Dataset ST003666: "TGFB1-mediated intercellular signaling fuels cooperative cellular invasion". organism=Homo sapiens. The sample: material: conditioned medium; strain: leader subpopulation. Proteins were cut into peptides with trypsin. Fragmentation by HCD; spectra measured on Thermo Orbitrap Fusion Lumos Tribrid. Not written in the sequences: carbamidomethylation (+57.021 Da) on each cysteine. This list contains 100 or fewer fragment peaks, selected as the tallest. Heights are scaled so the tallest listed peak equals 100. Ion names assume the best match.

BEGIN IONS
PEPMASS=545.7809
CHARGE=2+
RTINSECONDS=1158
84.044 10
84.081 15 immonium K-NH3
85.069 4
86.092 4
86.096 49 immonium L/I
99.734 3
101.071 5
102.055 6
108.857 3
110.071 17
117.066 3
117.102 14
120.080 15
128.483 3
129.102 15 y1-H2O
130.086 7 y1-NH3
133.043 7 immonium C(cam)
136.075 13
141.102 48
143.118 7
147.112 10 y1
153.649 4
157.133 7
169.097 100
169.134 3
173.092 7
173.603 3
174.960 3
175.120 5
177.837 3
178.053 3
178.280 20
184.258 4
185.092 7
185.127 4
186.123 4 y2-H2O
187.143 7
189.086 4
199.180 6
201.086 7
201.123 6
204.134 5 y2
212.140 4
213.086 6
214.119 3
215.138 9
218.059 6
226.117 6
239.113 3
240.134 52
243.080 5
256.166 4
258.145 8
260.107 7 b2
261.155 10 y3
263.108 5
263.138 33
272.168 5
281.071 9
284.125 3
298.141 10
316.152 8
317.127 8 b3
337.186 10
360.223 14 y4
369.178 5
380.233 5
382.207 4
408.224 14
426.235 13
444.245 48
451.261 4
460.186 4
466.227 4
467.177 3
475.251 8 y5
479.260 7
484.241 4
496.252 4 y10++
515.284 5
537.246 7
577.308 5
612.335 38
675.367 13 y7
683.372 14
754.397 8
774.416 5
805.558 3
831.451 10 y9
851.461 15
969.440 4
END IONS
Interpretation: VCGVSLDVGGK 99%
Elemental formula: C45H79N13O16S
Monoisotopic mass: 1089.5488 Da
Mass error: -1.5 ppm
Explained intensity: 20%
Cleavages seen: 9 of 10
Protein's organism: Homo sapiens
Order not fixed by the main ion series: S5-L6